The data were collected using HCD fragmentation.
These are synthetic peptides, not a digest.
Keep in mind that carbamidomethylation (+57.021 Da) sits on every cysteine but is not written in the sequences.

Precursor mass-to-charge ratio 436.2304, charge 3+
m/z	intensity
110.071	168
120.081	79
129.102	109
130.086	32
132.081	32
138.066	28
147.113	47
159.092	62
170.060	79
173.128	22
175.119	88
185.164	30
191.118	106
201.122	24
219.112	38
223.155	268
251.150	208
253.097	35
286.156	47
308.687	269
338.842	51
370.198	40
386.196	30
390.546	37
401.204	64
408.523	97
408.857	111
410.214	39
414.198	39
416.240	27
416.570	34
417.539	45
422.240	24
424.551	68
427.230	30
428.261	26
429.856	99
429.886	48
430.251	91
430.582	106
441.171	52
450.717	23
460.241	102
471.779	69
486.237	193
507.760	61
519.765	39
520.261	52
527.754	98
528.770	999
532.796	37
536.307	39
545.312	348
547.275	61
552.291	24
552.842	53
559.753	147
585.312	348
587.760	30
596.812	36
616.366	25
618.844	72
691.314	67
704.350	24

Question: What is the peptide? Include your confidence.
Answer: HIHSTDWVRR (near certain)

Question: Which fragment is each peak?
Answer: 110.071 immonium H | 159.092 immonium W | 175.119 y1 | 223.155 a2 | 251.150 b2 | 286.156 WV internal | 308.687 y4(2+) | 370.198 b3-H2O | 390.546 y9(3+) | 441.171 HSTD internal | 460.241 y7(2+) | 519.765 y8-H2O(2+) | 520.261 y8-NH3(2+) | 528.770 y8(2+) | 585.312 y9(2+) | 616.366 y4 | 691.314 b6